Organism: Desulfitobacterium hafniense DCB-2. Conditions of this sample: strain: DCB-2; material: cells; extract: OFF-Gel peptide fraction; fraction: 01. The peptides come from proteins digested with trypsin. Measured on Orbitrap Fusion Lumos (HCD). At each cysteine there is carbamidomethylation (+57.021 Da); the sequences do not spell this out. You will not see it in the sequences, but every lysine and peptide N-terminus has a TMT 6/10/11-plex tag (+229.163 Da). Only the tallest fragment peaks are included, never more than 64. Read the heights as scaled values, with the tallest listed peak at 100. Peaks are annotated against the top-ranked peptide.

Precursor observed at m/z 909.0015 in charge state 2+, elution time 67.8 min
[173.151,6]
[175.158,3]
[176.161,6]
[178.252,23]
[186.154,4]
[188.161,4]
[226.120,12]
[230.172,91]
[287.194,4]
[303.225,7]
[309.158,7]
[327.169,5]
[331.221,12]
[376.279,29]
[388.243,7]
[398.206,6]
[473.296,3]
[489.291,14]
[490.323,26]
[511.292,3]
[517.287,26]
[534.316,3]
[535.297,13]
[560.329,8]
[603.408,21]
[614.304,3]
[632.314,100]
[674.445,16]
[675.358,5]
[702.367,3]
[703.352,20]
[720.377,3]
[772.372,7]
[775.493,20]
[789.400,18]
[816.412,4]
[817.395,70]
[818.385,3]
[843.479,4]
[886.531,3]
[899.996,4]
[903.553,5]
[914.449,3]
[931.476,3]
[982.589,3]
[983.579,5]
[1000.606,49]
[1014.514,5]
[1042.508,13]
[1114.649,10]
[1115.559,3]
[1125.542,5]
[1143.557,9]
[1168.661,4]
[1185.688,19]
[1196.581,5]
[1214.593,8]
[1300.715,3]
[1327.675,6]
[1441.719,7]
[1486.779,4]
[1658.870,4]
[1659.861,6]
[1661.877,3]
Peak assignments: 632.314 [b4], 230.172 [whole tag], 817.395 [b6], 1000.606 [y7], 376.279 [y1], 517.287 [b3], 490.323 [y2], 603.408 [y3], 703.352 [b5], 775.493 [y5], 1185.688 [y9], 789.400 [a6], 674.445 [y4], 489.291 [a3], 1042.508 [b8], 331.221 [b1], 226.120 [int. PQ], 1114.649 [y8], 1143.557 [b9], 1214.593 [b10], 303.225 [a1], 1441.719 [b12], 309.158 [int. PQT-H2O], 388.243 [b2], 1327.675 [b11], 398.206 [int. PQTA], 1125.542 [b9-H2O], 1196.581 [b10-H2O], 903.553 [y6], 1014.514 [a8], 675.358 [a5], 327.169 [int. PQT], 983.579 [y7-NH3], 899.996 [precursor-H2O++], 1168.661 [y9-NH3], 1486.779 [y12], 914.449 [b7], 473.296 [y2-NH3], 982.589 [y7-H2O], 511.292 [int. PQTAL], 1300.715 [y10], 614.304 [b4-H2O], 886.531 [y6-NH3], 1115.559 [a9]
Best candidate: TGEN(+0.98)ANPQTALNK, probability 99%
Elemental formula: C71[13C]8H131N19[15N]2O27; Backbone bonds with an ion: 12 of 12; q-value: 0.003; Protein match: Putative K(+)-stimulated pyrophosphate-energized sodium pump (hppA, B8FXV7); Protein positions: 275-287; Organism: Desulfitobacterium hafniense; Precursor neutral mass: 1815.988 Da; Order not fixed by the main ion series: none